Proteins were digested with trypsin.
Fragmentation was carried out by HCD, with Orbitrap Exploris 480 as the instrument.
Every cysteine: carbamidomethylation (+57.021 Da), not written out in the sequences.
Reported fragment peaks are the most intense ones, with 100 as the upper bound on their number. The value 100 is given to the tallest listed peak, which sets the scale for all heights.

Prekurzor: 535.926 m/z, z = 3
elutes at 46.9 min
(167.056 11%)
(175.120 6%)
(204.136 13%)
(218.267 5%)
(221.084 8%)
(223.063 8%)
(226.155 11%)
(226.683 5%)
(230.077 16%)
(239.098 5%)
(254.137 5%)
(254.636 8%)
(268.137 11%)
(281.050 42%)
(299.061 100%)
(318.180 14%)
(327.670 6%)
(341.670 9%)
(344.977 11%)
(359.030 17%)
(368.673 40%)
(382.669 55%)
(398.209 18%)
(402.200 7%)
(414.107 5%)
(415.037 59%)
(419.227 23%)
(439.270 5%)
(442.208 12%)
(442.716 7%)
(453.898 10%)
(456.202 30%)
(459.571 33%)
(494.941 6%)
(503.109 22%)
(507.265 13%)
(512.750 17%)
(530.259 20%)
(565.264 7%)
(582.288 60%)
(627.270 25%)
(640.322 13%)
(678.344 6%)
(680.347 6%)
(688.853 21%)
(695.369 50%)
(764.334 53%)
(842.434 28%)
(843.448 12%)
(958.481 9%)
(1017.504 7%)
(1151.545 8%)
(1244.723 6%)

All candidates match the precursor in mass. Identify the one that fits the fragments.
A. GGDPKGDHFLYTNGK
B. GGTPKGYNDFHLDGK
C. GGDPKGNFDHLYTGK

Choice A, GGDPKGDHFLYTNGK.

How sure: 99%
Ion assignments: 204.136 -> y2, 226.155 -> int(PK), 230.077 -> b3, 318.180 -> y3, 382.669 -> b8²⁺, 402.200 -> y4-NH3, 419.227 -> y4, 456.202 -> b9²⁺, 459.571 -> y12³⁺, 512.750 -> b10²⁺, 530.259 -> precursor-NH3³⁺, 565.264 -> y5-NH3, 582.288 -> y5, 627.270 -> b7, 640.322 -> y11²⁺, 678.344 -> y6-NH3, 680.347 -> y12-NH3²⁺, 688.853 -> y12²⁺, 695.369 -> y6, 764.334 -> b8, 842.434 -> y7, 1151.545 -> y10